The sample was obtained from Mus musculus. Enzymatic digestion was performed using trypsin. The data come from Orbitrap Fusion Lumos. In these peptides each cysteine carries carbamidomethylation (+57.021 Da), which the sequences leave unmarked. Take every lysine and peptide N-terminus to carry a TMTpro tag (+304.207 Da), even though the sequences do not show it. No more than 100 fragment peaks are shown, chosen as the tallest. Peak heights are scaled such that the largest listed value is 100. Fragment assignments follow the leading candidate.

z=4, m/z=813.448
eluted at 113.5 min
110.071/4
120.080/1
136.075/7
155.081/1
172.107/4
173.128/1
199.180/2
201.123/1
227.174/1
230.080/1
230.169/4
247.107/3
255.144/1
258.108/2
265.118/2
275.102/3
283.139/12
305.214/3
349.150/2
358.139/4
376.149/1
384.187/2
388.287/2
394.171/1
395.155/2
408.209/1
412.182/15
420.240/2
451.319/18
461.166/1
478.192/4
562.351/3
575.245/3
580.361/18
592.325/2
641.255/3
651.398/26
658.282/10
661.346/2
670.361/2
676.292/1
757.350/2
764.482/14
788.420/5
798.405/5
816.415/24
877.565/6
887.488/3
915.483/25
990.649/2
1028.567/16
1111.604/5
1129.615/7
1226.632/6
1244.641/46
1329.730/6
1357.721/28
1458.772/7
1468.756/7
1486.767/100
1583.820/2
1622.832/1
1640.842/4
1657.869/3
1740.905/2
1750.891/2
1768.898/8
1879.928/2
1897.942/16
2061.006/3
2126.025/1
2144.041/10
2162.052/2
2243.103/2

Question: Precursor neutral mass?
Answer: 3249.763 Da, found by subtracting 1.00728 from the m/z and multiplying the difference by 4.

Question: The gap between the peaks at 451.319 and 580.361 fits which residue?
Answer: The residue mass of glutamate (E) is 129.043, which matches the gap of 129.042.

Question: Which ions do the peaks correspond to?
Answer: y1 (451.32); y2 (580.36); y3 (651.40); y4 (764.48); y5 (877.57); y6 (990.65); b1 (420.24); b3 (592.33); b5 (816.42); b6 (915.48); b7 (1028.57); b8 (1129.62); b9 (1244.64); b10 (1357.72); b11 (1486.77); b12 (1583.82); b13 (1640.84); b14 (1768.90); b15 (1897.94); b16 (2061.01); b17 (2162.05); y2-18 (562.35); b4-18 (661.35); b5-18 (798.41); b8-18 (1111.60); b9-18 (1226.63); b10-18(2+) (670.36); b11-18 (1468.76); b13-18 (1622.83); b14-18 (1750.89); b15-18 (1879.93); b17-18 (2144.04); b18-18 (2243.10); a5 (788.42); a6 (887.49); a10 (1329.73); a11 (1458.77); a14 (1740.91); internal PG (155.08); internal TV-28 (173.13); internal LL-28 (199.18); internal TV (201.12); internal LL (227.17); internal YT-18 (247.11); internal QE (258.11); internal YT (265.12); internal PGQ (283.14); internal EPGQ (412.18); internal GQEY (478.19); internal PGQEY (575.25); internal PGQEYT (676.29); Imm-H (110.07); Imm-Y (136.08); intact tag (305.21)

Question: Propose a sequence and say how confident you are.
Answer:
1) DATSHVLTDLEPGQEYTVLLIAEK (0.99)

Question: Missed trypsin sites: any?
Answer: Missed sites: 0.

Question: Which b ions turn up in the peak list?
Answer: b1, b3, b5, b6, b7, b8, b9, b10, b11, b12, b13, b14, b15, b16 and b17.

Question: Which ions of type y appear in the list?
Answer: y1, y2, y3, y4, y5 and y6.

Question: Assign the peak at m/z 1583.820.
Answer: m/z: 1583.820 | Ion: b12 | Description: the first 12 residues (DATSHVLTDLEP), charge 1+